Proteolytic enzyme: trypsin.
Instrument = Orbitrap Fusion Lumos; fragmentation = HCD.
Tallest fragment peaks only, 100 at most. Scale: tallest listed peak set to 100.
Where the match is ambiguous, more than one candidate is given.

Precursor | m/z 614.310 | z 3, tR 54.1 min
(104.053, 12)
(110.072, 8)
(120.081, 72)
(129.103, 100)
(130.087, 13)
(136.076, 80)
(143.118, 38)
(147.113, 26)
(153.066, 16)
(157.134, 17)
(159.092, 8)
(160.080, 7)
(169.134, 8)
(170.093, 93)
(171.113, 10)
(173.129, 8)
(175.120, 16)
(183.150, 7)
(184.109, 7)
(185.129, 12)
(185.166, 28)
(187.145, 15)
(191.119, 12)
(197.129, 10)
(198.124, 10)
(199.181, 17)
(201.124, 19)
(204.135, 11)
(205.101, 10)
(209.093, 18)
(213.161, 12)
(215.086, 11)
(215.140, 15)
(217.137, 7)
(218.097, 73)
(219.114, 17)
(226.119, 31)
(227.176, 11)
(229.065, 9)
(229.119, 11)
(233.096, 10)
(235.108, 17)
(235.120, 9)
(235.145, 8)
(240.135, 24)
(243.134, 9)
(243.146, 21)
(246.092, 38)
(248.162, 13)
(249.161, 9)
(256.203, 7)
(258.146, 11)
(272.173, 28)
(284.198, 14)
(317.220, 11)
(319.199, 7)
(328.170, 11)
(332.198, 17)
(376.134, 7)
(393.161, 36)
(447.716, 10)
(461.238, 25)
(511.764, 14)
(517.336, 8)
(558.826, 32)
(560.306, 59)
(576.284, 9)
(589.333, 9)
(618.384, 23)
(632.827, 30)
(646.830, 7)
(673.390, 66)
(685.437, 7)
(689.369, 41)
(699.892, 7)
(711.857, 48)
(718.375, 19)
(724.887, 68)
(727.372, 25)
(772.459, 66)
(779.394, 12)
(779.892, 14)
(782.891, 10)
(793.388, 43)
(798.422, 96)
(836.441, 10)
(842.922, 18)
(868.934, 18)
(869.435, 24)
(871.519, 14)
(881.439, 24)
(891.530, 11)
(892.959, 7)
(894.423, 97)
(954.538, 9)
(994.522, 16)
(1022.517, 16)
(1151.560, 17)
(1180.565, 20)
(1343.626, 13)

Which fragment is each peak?
y1: 147.113
y2: 248.162
y3: 319.199
y8: 894.423
y8^2: 447.716
y9: 1022.517
y9^2: 511.764
y10: 1151.560
y10^2: 576.284
y12^2: 689.369
y13^2: 724.887
y14^2: 798.422
b2: 246.092
b3: 393.161
b11^2: 632.827
y1-18: 129.103
y1-17: 130.087
b2-17: 229.065
b3-17: 376.134
a2: 218.097
int. FAL: 332.198
immonium M: 104.053
immonium F: 120.081
immonium Y: 136.076

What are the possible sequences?
NMFALLEKPGYEEATK (prob. 99%)